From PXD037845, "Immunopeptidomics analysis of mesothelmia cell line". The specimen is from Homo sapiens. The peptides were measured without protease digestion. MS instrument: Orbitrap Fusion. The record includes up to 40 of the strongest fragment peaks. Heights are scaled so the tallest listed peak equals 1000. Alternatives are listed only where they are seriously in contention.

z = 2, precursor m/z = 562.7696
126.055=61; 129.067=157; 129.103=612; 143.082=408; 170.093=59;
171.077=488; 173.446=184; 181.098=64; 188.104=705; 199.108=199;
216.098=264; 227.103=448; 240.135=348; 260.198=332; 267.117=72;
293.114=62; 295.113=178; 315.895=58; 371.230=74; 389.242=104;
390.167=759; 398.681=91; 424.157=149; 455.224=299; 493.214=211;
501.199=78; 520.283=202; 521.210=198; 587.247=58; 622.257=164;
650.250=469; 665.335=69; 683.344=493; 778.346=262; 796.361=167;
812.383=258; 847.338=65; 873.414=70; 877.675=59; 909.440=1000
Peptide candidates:
1. NTPEYMEKI (near certain)
Modified residues: none | Explained intensity: 58% | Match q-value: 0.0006
Ions assigned:
* 188.104 = a2
* 216.098 = b2
* 260.198 = y2
* 371.230 = y3-H2O
* 389.242 = y3
* 390.167 = int PEY
* 424.157 = int EYM
* 455.224 = y7++
* 520.283 = y4
* 521.210 = int PEYM
* 587.247 = b5-H2O
* 650.250 = int PEYME
* 665.335 = y5-H2O
* 683.344 = y5
* 778.346 = int PEYMEK
* 812.383 = y6
* 847.338 = b7-H2O
* 909.440 = y7